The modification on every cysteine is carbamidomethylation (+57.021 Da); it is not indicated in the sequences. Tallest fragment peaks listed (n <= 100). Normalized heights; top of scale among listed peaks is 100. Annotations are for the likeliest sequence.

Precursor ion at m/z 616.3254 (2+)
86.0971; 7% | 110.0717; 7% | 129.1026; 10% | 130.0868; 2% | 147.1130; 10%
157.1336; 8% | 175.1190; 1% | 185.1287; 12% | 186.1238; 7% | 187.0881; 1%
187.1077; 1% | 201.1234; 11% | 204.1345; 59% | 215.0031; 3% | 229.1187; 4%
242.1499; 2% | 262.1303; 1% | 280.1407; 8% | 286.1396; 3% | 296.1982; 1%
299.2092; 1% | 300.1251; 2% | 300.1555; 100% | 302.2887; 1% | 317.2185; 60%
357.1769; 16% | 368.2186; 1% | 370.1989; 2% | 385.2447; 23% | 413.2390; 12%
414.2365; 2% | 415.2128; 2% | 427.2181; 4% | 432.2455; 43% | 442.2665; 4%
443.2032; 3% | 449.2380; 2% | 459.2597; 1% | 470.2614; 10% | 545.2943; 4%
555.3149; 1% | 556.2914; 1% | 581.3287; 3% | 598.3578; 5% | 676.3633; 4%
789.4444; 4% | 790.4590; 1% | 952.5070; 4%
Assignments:
m/z 147.1130: y1
m/z 449.2380: y5
m/z 676.3633: y8
m/z 789.4444: y9
m/z 952.5070: y10
m/z 545.2943: y11++
m/z 280.1407: b3
m/z 443.2032: b4
m/z 556.2914: b5
m/z 129.1026: y1-H2O
m/z 130.0868: y1-NH3
m/z 262.1303: b3-H2O
m/z 86.0971: immonium L/I
m/z 110.0717: immonium H
Match: AAHYLGAVGTGSK [90%]
Mods: none
Formula: C54H86N16O17
Monoisotopic mass: 1230.6357 Da
Intensity explained: 14%
Cleavages seen: 6 of 12
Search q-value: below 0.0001
Protein match: 2-hydroxy-3-oxopropionate reductase (Esi_0002_0012, D7FPW3)
Organism: Ectocarpus siliculosus
Measured neutral mass: 1230.636 Da
Residues the ladder does not order: G6-V8, G9-S12

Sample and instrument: The material is from Ectocarpus siliculosus. Recorded for this sample: strain: Ec32; material: histones from isolated nuclei; extract: acid-extracted histones, SDS-PAGE gel band, protease digest. Digestion was done with trypsin. Data were collected with HCD fragmentation on Q Exactive HF-X.